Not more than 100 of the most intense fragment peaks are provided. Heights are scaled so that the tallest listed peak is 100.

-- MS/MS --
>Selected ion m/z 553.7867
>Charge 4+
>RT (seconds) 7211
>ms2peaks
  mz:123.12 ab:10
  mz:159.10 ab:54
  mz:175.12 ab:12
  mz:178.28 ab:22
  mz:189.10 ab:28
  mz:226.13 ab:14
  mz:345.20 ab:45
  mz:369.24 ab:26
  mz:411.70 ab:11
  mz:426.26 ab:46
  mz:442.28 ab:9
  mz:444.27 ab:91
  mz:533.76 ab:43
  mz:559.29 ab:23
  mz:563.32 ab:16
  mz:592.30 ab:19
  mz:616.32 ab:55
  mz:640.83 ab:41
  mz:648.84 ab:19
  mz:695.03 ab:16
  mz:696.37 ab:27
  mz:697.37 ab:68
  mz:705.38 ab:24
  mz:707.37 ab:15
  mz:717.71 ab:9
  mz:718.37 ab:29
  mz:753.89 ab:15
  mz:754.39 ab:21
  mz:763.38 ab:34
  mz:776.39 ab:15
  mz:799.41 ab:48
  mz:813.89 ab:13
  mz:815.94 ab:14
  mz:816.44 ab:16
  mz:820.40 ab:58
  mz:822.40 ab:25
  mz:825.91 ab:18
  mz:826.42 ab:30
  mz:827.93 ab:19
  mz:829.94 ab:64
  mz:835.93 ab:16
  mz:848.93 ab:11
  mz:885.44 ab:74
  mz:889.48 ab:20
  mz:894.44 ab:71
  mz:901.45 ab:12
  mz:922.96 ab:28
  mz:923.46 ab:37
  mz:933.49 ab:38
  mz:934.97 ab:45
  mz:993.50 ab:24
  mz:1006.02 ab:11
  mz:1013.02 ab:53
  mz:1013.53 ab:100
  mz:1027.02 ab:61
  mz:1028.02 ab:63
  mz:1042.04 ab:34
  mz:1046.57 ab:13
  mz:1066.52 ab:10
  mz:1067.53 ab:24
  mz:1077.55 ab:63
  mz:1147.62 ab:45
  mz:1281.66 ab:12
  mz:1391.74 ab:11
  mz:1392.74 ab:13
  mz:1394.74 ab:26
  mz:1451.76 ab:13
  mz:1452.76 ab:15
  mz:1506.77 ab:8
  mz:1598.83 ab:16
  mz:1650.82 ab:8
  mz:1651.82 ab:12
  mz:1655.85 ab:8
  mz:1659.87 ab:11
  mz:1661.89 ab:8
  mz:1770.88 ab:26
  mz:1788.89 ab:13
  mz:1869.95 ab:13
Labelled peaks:
- y1 +R, 175.12
- y4 +GIP, 442.28
- z1 +R, 159.10
- z3 +IP, 369.24
- z4 +G, 426.26
- z5 +H, 563.32
- z7 +GS, 707.37
- z8 +D, 822.40
- z8²⁺, 411.70
- z10 +FP, 1066.52
- z10²⁺, 533.76
- z12²⁺ +LT, 640.83
- z13²⁺ +L, 697.37
- z15²⁺ +FG, 799.41
- z16²⁺ +G, 827.93
- z17²⁺ +D, 885.44
- z18²⁺ +V, 934.97
- z19²⁺ +R, 1013.02
- c2 +NG, 189.10
- c3 +R, 345.20
- c4 +V, 444.27
- c5 +D, 559.29
- c6 +G, 616.32
- c7 +F, 763.38
- c8 +G, 820.40
- c9 +L, 933.49
- c10 +L, 1046.57
- c11 +T, 1147.62
- c13 +FP, 1391.74
- c13²⁺, 696.37
- c14 +D, 1506.77
- c14²⁺, 753.89
- c16 +GS, 1650.82
- c16²⁺, 825.91
- c17²⁺ +H, 894.44
- c18²⁺ +G, 922.96
- c20²⁺ +IP, 1028.02
- z10+H, 1067.53
- z12+H, 1281.66
- z13+H, 1394.74
- z14+H, 1451.76
- z15+H, 1598.83
- z16+H, 1655.85
- z17+H, 1770.88
- z18+H, 1869.95
- c14²⁺ 13C, 754.39
- c16²⁺ 13C, 826.42
- c18²⁺ 13C, 923.46
- z19²⁺ 13C, 1013.53
- c13 13C, 1392.74
- z14+H 13C, 1452.76
- c16 13C, 1651.82
Assignment: NGRVDGFGLLTFPDGSHGIPR
Assignment confidence: 0.99
Molecular formula: C98H150N30O29; Calculated mass: 2211.1185 Da; Share of listed intensity explained: 74%; Bond coverage: 16 of 20; Taxon: Mus musculus

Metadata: The analysed material came from Mus musculus. The sample: material: hippocampal synaptosomes; treatment: DSSO cross-linking. The proteins had been digested by trypsin. Mass spectrometer: LTQ Orbitrap. Fragmentation method: ETD.